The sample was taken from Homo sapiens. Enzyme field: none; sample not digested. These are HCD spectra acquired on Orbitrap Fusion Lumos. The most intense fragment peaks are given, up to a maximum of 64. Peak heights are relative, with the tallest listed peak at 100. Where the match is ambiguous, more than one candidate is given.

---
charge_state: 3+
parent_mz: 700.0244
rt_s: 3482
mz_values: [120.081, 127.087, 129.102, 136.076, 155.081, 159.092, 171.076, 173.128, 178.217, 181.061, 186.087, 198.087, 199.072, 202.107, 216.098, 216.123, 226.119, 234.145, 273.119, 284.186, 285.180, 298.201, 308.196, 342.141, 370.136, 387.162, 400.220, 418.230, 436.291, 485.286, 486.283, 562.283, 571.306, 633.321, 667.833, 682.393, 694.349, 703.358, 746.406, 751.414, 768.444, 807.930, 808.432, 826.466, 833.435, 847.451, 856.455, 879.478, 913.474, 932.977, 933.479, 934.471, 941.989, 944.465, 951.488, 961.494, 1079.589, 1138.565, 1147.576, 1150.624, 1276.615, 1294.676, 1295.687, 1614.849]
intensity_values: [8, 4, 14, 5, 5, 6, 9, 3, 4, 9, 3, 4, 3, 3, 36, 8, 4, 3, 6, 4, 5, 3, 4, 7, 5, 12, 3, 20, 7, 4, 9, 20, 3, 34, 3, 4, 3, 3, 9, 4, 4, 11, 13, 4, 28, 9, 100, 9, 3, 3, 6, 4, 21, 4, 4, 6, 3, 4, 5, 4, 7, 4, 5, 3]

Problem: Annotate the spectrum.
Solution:
234.145 → y2+ +SK
418.230 → y4+ +PS
562.283 → y6+ +GS
633.321 → y7+ +A
746.406 → y8+ +L
833.435 → y9+ +S
961.494 → y10+ +Q
1147.576 → y11+ +W
1276.615 → y12+ +E
1614.849 → y15+ +PLK
807.930 → y15++
856.455 → y16++ +P
913.474 → y17++ +N
941.989 → y18++ +G
216.098 → b2+ +SQ
273.119 → b3+ +G
387.162 → b4+ +N
694.349 → b7+ +PPL
951.488 → b9+ +KE
129.102 → y1-H2O+
400.220 → y4-H2O+
944.465 → y10-NH3+
847.451 → y16-H2O++
198.087 → b2-H2O+
199.072 → b2-NH3+
370.136 → b4-NH3+
933.479 → b9-H2O+
934.471 → b9-NH3+
667.833 → b12-H2O++
186.087 → QG internal
308.196 → PPL internal
436.291 → PPLK internal
751.414 → PPLKEW internal
159.092 → W immonium
808.432 → y15++ isotope

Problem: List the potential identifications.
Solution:
* SQGNPPLKEWQSLAGSPSSK - 99%

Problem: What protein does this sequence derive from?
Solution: Peroxisomal bifunctional enzyme (EHHADH, Q08426), residues 703 to 722.

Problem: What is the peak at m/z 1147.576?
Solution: You are looking at y11+ at m/z 1147.576, which corresponds to the last 11 residues (WQSLAGSPSSK), charge 1+.

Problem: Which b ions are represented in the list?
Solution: b2, b3, b4, b7 and b9.